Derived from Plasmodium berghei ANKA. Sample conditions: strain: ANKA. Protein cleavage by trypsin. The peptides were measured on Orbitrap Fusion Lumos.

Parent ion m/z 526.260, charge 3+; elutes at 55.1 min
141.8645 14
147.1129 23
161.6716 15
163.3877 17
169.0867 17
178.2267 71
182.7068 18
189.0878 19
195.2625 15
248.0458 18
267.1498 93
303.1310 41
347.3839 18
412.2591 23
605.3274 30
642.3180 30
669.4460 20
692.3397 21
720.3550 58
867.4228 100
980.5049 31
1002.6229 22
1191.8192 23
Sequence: FFTSNIFDNDTKK
Match probability: 90%
Could also be: none found
Modifications: none
Formula: C72H105N17O23
Calculated monoisotopic mass: 1575.7569 Da
Share of listed intensity explained: 57%
Source protein: Osmiophilic body protein G377 (PBANKA_1463000, A0A509B231)
Organism: Plasmodium berghei
Observed mass: 1575.758 Da
Order not fixed by the main ion series: F1-N5, N9-K12
Fragment assignments:
141.8645 14 ?
147.1129 23 y1+
161.6716 15 ?
163.3877 17 ?
169.0867 17 ?
178.2267 71 ?
182.7068 18 ?
189.0878 19 internal TS
195.2625 15 ?
248.0458 18 ?
267.1498 93 a2+
303.1310 41 internal TSN
347.3839 18 ?
412.2591 23 ?
605.3274 30 y5+
642.3180 30 ?
669.4460 20 ?
692.3397 21 b6-H2O+
720.3550 58 y6+
867.4228 100 y7+
980.5049 31 y8+
1002.6229 22 ?
1191.8192 23 ?